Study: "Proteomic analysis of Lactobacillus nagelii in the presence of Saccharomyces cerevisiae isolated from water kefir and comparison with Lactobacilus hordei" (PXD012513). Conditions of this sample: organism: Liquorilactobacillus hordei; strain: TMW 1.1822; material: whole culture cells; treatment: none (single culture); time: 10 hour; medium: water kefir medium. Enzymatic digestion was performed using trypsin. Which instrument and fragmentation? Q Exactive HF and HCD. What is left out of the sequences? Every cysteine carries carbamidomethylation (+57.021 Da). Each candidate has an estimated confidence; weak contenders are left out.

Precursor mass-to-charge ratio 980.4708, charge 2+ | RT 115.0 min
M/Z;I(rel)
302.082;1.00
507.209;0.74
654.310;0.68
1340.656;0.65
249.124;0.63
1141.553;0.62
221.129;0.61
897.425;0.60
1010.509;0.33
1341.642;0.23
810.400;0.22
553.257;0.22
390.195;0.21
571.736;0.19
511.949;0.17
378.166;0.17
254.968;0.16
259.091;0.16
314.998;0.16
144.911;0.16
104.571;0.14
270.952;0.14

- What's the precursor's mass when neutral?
  M = (m/z − 1.00728) × 2 = 1958.927 Da.

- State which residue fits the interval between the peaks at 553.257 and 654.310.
  A residue mass of 101.048, that of threonine (T), matches the observed gap of 101.053.

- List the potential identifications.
  TFEEIAQMISGVTYNEK
Reliability: 99%

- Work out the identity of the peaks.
  a2 at 221.13 | b2 at 249.12 | int EE at 259.09 | b3 at 378.17 | y3 at 390.20 | b4 at 507.21 | y4 at 553.26 | y5 at 654.31 | y7 at 810.40 | y8 at 897.43 | y9 at 1010.51 | y10 at 1141.55 | y12 at 1340.66

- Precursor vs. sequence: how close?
  We calculate m/z 980.4720, so the error is -1.3 ppm.

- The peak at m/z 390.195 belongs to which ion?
  The signal at m/z 390.195 corresponds to y3, namely the last 3 residues (NEK), charge 1+.

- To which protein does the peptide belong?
  Probable endonuclease 4 (nfo, A0A3Q8CM03, Liquorilactobacillus hordei), residues 156 to 172.

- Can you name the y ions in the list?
  y3, y4, y5, y7, y8, y9, y10 and y12.